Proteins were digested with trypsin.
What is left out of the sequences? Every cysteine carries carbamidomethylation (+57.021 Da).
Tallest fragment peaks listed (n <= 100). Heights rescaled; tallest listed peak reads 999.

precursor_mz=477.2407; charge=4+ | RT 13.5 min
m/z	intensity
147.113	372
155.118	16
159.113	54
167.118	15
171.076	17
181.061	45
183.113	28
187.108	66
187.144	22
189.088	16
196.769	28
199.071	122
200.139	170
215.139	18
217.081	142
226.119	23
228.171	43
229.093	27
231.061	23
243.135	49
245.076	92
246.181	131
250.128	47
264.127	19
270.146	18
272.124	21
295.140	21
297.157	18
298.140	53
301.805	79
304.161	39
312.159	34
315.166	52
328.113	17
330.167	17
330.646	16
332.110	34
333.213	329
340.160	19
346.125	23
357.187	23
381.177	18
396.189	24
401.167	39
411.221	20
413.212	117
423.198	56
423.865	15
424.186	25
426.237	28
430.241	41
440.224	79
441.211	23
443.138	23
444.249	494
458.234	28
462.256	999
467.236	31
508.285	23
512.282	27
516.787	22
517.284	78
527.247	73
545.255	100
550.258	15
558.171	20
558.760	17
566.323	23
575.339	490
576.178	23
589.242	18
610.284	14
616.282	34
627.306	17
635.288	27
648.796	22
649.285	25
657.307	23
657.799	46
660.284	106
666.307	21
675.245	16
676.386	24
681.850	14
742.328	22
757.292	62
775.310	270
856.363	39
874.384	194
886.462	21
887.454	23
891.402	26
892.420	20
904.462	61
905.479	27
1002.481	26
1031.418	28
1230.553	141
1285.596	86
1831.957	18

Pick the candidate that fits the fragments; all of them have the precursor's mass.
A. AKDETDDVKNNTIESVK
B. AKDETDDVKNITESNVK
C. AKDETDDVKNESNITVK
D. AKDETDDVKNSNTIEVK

A

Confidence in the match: 99%
Fragment matches:
ion	m/z
y_4	462.256
y_4-H2O	444.249
y_5	575.339
y_1	147.113
y_3	333.213
b_7	775.310
b_8	874.384
b_2	200.139
internal-TD	217.081
b_11	1230.553
y_2	246.181
internal-TD-H2O	199.071
b_6	660.284
b_5	545.255
internal-DE	245.076
b_5-H2O	527.247
internal-SV	187.108
b_7-H2O	757.292
internal-SV-CO	159.113
b_3-NH3	298.140
b_3	315.166
internal-IE	243.135
b_12-NH3^2	657.799
y_2-H2O	228.171
b_8-H2O	856.363
internal-TDD	332.110
b_2-NH3	183.113
internal-KNNT	458.234
internal-NN	229.093
b_9	1002.481
y_6	676.386
internal-DD	231.061
y_8-NH3	887.454
y_10^2	566.323
internal-KNN	357.187
internal-DET	346.125
b_12-H2O^2	657.307
y_9^2	516.787
internal-TI-CO	187.144
y_8-H2O	886.462
b_12^2	666.307
b_5-H2O^2	264.127
b_3-H2O	297.157
internal-TI	215.139
b_10^2	558.760
internal-DET-H2O	328.113
internal-IES	330.167
internal-TD-CO	189.088
b_6^2	330.646